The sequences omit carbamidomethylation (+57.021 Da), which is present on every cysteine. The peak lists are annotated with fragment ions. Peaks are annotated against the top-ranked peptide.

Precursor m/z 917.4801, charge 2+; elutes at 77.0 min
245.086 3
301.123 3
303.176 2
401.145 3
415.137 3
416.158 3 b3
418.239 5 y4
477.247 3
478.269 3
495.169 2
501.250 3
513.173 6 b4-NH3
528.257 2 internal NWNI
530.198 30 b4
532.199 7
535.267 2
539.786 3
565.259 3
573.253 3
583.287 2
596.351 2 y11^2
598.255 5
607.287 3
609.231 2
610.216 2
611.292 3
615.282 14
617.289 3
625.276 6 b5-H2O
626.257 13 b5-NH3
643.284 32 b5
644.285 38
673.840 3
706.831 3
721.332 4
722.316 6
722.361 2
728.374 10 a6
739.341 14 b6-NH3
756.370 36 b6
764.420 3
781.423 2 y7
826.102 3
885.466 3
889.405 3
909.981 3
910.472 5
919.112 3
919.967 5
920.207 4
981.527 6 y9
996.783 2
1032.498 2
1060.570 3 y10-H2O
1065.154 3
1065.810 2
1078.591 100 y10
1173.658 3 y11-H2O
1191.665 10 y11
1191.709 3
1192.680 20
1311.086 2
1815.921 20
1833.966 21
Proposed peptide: DNWNILPSLSYIGVSR - highly likely
Modified residues: none
Precursor mass error: +1.9 ppm
Explained intensity: 54%
Bonds covered: 7 of 15
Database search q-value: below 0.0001
Neutral mass: 1832.946 Da

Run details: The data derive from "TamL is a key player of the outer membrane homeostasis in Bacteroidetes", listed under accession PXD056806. The sample comes from Flavobacterium johnsoniae. Conditions of this sample: medium: CYE medium. Peptides were generated by digestion with trypsin. Recorded on timsTOF Pro.